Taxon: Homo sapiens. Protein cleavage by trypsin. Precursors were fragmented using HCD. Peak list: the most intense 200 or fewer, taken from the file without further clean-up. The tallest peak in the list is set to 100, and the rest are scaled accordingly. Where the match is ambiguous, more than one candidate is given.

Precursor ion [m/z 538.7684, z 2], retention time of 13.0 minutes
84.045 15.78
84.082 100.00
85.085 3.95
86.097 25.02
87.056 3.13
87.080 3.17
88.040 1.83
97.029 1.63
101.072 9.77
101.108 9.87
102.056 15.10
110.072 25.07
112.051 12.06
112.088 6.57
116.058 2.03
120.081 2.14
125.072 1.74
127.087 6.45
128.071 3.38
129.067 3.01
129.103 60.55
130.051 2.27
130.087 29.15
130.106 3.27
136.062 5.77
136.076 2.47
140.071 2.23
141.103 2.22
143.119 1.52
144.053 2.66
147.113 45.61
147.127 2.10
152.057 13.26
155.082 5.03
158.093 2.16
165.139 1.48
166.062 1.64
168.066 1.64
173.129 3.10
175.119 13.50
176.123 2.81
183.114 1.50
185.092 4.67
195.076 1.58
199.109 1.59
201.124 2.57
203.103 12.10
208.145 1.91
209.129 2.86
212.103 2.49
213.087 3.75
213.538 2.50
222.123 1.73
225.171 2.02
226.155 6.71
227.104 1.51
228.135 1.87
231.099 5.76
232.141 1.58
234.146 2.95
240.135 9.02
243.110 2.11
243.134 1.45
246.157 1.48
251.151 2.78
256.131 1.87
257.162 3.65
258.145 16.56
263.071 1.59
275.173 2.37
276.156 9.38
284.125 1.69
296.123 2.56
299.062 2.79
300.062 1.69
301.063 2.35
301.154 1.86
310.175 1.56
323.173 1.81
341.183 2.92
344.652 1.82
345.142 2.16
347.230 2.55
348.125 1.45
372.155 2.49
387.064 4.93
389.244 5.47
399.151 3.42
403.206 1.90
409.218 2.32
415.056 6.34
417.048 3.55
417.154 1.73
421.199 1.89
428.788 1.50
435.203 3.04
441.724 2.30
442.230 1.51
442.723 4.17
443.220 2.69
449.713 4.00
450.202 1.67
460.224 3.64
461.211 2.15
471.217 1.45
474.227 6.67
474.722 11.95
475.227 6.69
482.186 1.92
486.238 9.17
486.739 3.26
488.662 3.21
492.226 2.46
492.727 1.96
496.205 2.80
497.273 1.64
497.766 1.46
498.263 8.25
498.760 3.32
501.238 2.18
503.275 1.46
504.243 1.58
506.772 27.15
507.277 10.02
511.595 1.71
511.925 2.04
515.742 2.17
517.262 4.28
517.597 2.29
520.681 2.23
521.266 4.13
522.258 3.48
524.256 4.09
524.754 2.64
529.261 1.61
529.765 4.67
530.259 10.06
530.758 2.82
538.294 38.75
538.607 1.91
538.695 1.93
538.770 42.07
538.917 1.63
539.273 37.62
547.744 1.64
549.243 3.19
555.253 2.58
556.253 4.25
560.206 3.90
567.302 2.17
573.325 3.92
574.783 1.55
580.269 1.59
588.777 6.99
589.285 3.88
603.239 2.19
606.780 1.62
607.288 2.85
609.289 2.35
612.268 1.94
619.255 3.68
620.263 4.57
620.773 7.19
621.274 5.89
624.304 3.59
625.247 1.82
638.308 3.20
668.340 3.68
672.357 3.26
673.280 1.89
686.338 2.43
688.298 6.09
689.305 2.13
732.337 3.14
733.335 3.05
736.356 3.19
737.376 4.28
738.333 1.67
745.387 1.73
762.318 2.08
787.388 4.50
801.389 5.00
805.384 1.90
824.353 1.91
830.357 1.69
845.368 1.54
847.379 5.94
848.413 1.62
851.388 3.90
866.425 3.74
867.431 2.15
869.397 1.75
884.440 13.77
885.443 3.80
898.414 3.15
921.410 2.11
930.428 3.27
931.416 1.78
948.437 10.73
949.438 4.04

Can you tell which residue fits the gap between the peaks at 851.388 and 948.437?
A residue mass of 97.053, that of proline (P), matches the observed gap of 97.049.

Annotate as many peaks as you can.
y1+ +K	147.113
y2+ +E	276.156
y3+ +I	389.244
y6+ +M(+15.99)AE	736.356
y7+ +D	851.388
y8+ +P	948.437
y8++	474.722
b2+ +KP	226.155
b3+ +D	341.183
b6+ +M(+15.99)AE	688.298
b6++	344.652
b7+ +I	801.389
b8+ +E	930.428
y1-H2O+	129.103
y1-NH3+	130.087
y2-H2O+	258.145
y6-CH4SO+	672.357
y7-CH4SO+	787.388
y8-CH4SO+	884.440
y8-NH3+	931.416
y8-CH4SO++	442.723
b2-H2O+	208.145
b2-NH3+	209.129
b3-H2O+	323.173
b6-CH4SO+	624.304
b8-CH4SO+	866.425
a1+	101.108
precursor-CH4SO++	506.772
precursor-H2O++	529.765
precursor-NH3++	530.259
precursor++	538.770
internal M(+15.99)AE	348.125
internal M(+15.99)AEI	461.211
internal PDM(+15.99)AE	560.206
E-H2O immonium	84.045
K-NH3 immonium	84.082
L/I immonium	86.097
D immonium	88.040
E immonium	102.056
K-NH3 immonium isotope	85.085
y1-H2O+ isotope	130.106
y8-CH4SO++ isotope	443.220
y8++ isotope	475.227
precursor-CH4SO++ isotope	507.277
precursor-NH3++ isotope	530.758
precursor++ isotope	539.273
b6+ isotope	689.305
b8-CH4SO+ isotope	867.431
y8-CH4SO+ isotope	885.443
y8+ isotope	949.438

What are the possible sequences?
- KPDM(+15.99)AEIEK | 99%

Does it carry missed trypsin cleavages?
Zero.

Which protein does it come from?
Thymosin beta-4 (TMSB4X, P62328), residues 4 to 12.

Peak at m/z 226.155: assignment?
The signal at m/z 226.155 corresponds to b2+, namely the first 2 residues (KP), charge 1+.

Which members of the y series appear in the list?
y1, y2, y3, y6, y7 and y8.